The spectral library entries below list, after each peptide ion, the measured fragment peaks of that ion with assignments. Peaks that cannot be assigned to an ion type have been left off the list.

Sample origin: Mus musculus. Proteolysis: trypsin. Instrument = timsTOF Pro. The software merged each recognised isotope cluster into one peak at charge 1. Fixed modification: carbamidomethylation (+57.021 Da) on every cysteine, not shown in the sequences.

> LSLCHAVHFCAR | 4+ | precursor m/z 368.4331
237.13	4	internal VH
274.12	6	internal LC
298.09	23	internal CH
308.17	16	internal HAV
389.16	10	y3-17
406.18	26	y3
411.18	9	internal LCH
445.16	4	internal HFC
468.20	11	internal CHAV
536.23	12	y4-17
553.25	100	y4
570.74	7	y9-17^2+
579.26	10	y9^2+
673.29	4	y5-17
690.31	92	y5
789.38	51	y6
843.39	3	y7-17
860.42	59	y7
997.48	12	y8
Est. probability: 0.99

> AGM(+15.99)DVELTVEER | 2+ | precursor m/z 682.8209
235.08	1	internal M(+15.99)D-28
263.07	2	internal M(+15.99)D
276.10	6	b3
304.16	7	y2
320.09	7	internal GM(+15.99)D
327.13	3	b4-64
362.14	4	internal M(+15.99)DV
391.13	27	b4
419.16	2	internal GM(+15.99)DV
426.20	6	b5-64
433.20	16	y3
462.20	29	a5
472.18	7	b5-18
490.20	26	b5
532.27	17	y4
555.24	5	b6-64
591.24	3	a6
601.22	3	b6-18
619.24	11	b6
633.32	46	y5
638.29	2	y11-18^2+
704.33	6	a7
732.32	8	b7
746.40	62	y6
815.36	3	b8-18
857.43	8	y7-18
875.45	100	y7
914.43	2	b9-18
974.52	25	y8
1089.54	29	y9
1172.58	3	y10-64
1229.59	6	y11-64
1236.58	10	y10
1293.59	6	y11
1364.64	27	precursor
Est. probability: 0.99